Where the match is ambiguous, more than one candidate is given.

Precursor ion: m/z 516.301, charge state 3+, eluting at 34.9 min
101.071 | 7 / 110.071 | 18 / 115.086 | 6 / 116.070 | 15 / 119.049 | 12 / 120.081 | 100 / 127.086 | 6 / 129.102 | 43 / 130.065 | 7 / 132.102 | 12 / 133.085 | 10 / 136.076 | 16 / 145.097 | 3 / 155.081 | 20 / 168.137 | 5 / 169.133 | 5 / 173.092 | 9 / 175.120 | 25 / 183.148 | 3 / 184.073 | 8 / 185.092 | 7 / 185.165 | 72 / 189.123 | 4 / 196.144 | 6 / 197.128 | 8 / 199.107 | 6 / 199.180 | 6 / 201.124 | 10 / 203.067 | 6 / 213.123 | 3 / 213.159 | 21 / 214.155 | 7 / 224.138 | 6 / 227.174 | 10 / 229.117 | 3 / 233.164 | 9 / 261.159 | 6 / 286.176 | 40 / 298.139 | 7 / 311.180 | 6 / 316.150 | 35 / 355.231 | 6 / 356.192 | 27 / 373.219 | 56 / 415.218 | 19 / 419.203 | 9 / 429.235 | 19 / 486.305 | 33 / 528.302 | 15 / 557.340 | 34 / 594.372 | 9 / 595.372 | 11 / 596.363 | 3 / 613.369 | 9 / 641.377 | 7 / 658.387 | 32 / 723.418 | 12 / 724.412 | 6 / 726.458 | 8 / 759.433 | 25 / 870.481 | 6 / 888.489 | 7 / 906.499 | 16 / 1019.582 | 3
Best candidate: VISDILFTTALPTR
Match confidence: 99%
Modified residues: none; Theoretical neutral mass: 1545.8766 Da; Bond coverage: 11 of 13; From protein: G-protein coupled receptor 183 (GPR183, P32249); Residues: 74-87; Order not fixed by the main ion series: S3-D4, P12-T13
Peak identities:
175.120  y1
373.219  y3
486.305  y4
557.340  y5
658.387  y6
759.433  y7
906.499  y8
1019.582  y9
724.412  y13++
213.159  b2
415.218  b4
528.302  b5
641.377  b6
356.192  y3-NH3
888.489  y8-H2O
185.165  a2
145.097  TA-CO internal
155.081  TA-H2O internal
173.092  TA internal
199.107  PT internal
199.180  IL-CO internal
201.124  IS internal
203.067  SD internal
227.174  IL internal
229.117  DI internal
233.164  LF-CO internal
261.159  LF internal
286.176  TAL internal
298.139  ISD-H2O internal
316.150  ISD internal
429.235  ISDI internal
120.081  Imm-F

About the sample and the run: Species: Homo sapiens. Conditions of this sample: strain: EBV-transformed B-lymphoblastoid cell line; material: cells; medium: RPMI with 10% fetal calf serum; extract: HLA-DQ bound peptides, anti-DQ affinity purification and acid elution; method: nano-LC C18, Q Exactive data-dependent acquisition, positive mode. Fragmentation was done with HCD.